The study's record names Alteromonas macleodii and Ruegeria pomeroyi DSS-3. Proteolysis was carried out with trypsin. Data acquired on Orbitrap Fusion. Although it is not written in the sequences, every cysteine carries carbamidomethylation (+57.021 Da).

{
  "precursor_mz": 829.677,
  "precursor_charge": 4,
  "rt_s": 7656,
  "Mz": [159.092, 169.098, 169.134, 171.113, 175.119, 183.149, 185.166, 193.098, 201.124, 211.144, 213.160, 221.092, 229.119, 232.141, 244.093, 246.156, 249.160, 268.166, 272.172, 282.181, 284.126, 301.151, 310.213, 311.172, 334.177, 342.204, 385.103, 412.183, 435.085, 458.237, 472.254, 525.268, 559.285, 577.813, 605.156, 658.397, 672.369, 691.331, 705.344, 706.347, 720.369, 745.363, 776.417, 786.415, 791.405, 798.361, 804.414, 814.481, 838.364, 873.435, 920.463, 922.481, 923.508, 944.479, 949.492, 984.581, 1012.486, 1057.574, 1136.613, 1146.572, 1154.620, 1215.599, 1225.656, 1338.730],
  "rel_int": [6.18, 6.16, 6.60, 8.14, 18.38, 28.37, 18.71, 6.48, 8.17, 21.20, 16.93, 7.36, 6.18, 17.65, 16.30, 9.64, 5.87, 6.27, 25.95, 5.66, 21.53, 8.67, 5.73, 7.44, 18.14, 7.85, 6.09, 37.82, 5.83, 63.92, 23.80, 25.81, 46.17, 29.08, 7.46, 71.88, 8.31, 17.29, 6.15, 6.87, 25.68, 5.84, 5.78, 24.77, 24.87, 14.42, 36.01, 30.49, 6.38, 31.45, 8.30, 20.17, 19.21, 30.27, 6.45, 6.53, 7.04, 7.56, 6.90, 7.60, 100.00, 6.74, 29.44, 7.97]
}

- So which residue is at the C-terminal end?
  R (arginine).

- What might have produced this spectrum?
  LVEEYGIPADQISADGVGYLAPIASNLTPEGR
P(correct): 99%
Close rivals: none close

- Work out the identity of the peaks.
  175.12 -> y1 | 232.14 -> y2 | 458.24 -> y4 | 559.29 -> y5 | 672.37 -> y6 | 786.42 -> y7 | 944.48 -> y9 | 1057.57 -> y10 | 1154.62 -> y11 | 577.81 -> y11^2 | 1225.66 -> y12 | 1338.73 -> y13 | 213.16 -> b2 | 342.20 -> b3 | 691.33 -> b6 | 804.41 -> b7 | 1215.60 -> b11 | 1136.61 -> y11-H2O | 185.17 -> a2 | 776.42 -> a7 | 169.10 -> int(PA) | 171.11 -> int(GI) | 183.15 -> int(IP-CO) | 193.10 -> int(YG-CO) | 201.12 -> int(IS) | 211.14 -> int(IP) | 221.09 -> int(YG) | 229.12 -> int(VE) | 244.09 -> int(DQ) | 268.17 -> int(GIP) | 282.18 -> int(IPA) | 284.13 -> int(PAD) | 334.18 -> int(YGI) | 412.18 -> int(PADQ) | 525.27 -> int(PADQI)

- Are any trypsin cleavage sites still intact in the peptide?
  Count: 0.